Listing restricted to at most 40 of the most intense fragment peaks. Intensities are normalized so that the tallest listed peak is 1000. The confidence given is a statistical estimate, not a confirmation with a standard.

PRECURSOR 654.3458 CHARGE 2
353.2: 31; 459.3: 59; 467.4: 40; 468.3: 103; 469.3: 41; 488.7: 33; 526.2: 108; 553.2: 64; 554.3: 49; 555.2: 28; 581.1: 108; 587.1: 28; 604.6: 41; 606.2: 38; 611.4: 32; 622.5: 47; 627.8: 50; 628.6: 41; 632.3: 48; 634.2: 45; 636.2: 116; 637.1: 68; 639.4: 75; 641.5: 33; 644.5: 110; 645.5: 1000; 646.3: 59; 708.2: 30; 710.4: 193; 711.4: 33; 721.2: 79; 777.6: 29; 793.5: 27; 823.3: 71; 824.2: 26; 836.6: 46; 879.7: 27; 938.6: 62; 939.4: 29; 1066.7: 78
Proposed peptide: QLGADIAIDYTK - near certain
Mods: none
Formula: C58H94N14O20
Intensity explained: 56%
Cleavages seen: 5 of 11
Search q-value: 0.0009
From protein: Enoyl reductase (ER) domain-containing protein (KP509_05G034600, A0A8T2UMV8)
Position in protein: 281-292
Taxon: Ceratopteris richardii
Observed mass: 1306.677 Da
Order taken from the database: Q1-L2, G3-A4, D5-I6, D9-K12
Identified fragments: 353.2: b4-NH3 | 467.4: b5-H2O | 468.3: b5-NH3 | 469.3: b5-NH3 M+1 | 526.2: y4 | 639.4: y5 | 645.5: p-H2O++ | 710.4: y6 | 711.4: y6 M+1 | 938.6: y8 | 939.4: y8 M+1 | 1066.7: y10

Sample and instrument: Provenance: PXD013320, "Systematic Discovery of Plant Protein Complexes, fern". organism=Ceratopteris richardii. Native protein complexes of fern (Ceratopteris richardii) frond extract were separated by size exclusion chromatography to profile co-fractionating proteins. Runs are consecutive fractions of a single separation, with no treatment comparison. Conditions of this sample: run type: fraction series; material: frond extract; extract: native extract, size exclusion chromatography. The digest was prepared with trypsin. MS used: Orbitrap Fusion. Expect fragment mass errors of up to 0.5 m/z.